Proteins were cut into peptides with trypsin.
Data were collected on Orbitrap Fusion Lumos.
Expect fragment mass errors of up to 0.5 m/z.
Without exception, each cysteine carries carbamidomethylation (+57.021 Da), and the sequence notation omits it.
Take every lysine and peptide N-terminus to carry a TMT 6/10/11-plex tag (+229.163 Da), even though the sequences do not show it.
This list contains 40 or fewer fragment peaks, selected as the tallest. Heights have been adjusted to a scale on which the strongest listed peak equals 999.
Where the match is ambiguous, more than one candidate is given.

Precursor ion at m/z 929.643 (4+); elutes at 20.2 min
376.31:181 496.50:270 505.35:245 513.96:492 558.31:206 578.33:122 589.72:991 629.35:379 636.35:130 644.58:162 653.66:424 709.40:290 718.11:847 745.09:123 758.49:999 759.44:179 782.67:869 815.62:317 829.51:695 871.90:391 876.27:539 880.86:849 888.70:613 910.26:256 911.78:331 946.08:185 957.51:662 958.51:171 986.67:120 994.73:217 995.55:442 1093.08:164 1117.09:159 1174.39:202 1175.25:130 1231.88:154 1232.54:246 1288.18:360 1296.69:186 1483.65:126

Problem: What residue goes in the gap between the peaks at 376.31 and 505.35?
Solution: Gap of 129.04 observed, consistent with residue mass 129.04 for glutamate (E).

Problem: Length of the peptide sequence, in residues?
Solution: It has 25 residues.

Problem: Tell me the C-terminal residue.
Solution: Lysine [K].

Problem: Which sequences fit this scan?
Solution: {"AQEAEAQS[+79.9663]EDDDEDT[+79.9663]EEEQGEEKEK": "99%"}

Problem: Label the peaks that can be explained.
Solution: 376.31 (y(1)+) | 505.35 (y(2)+) | 496.50 (y(4)++) | 653.66 (y(7)++) | 718.11 (y(8)++) | 1117.09 (y(14)++) | 745.09 (y(14)+++) | 1174.39 (y(15)++) | 1231.88 (y(16)++) | 1296.69 (y(17)++) | 558.31 (b(3)+) | 629.35 (b(4)+) | 758.49 (b(5)+) | 829.51 (b(6)+) | 957.51 (b(7)+) | 1483.65 (b(11)+) | 888.70 (y(11)-H3PO4++) | 946.08 (y(12)-H3PO4++) | 578.33 (b(9)-H3PO4++) | 815.62 (b(13)-H3PO4++) | 759.44 (b(5)+ isotope) | 958.51 (b(7)+ isotope)

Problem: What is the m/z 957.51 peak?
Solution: The peak at m/z 957.51 comes from b(7)+, that is, the first 7 residues (AQEAEAQ), charge 1+.